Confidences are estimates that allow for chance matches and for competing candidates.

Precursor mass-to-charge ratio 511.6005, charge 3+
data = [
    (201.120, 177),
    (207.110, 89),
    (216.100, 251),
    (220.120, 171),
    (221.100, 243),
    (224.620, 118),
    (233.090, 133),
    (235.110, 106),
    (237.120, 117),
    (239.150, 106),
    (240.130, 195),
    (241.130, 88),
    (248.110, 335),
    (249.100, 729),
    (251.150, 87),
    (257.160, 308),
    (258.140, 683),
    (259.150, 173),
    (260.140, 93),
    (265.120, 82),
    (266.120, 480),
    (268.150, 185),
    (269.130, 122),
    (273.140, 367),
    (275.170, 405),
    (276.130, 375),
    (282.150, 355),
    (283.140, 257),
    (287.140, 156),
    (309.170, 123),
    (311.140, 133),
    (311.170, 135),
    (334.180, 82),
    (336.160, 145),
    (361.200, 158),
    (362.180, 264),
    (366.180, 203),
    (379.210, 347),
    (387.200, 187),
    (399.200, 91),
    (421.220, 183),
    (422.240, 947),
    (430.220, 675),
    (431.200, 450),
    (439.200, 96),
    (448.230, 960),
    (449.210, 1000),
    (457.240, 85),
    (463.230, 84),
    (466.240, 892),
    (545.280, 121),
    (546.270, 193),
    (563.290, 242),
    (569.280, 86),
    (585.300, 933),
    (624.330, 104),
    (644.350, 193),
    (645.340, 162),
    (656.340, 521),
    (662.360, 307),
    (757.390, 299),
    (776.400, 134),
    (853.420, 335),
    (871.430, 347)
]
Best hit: QHLSPVNTAYFQK
Match confidence: 99%
Calculated monoisotopic mass: 1531.7783 Da | Error: +0.9 ppm | Share of listed intensity explained: 73% | Cleavages seen: 10 of 12 | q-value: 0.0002 | Neutral mass: 1531.780 Da
Assignments: {"y2": 275.17, "y3": 422.24, "y4": 585.30, "y5": 656.34, "y6": 757.39, "y7": 871.43, "b2": 266.12, "b3": 379.21, "b4": 466.24, "b5": 563.29, "b5 2+": 282.15, "b6": 662.36, "b7": 776.40, "y2-H2O": 257.16, "y2-NH3": 258.14, "y7-H2O": 853.42, "y10-NH3 2+": 569.28, "b2-H2O": 248.11, "b2-NH3": 249.10, "b3-H2O": 361.20, "b3-NH3": 362.18, "b4-H2O": 448.23, "b4-NH3": 449.21, "b4-H2O 2+": 224.62, "b5-H2O": 545.28, "b5-NH3": 546.27, "b5-H2O 2+": 273.14, "b6-H2O": 644.35, "b6-NH3": 645.34, "b8-H2O 2+": 430.22, "internal HL": 251.15, "internal YF": 311.14, "internal PVN": 311.17, "internal YFQ": 439.20}

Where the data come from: The analysed material came from Rattus norvegicus. The study compares the hepatotoxicity of 3-n-butylphthalide and its major metabolites in primary human and rat hepatocytes, and maps covalent protein adducts formed by the reactive metabolite 3-OH-NBP. It also tests whether glutathione or N-acetylcysteine reduces these adducts. The single deposited run appears to be a control sample from rat hepatocytes. For digestion, trypsin was used. The instrument was Q Exactive HF-X.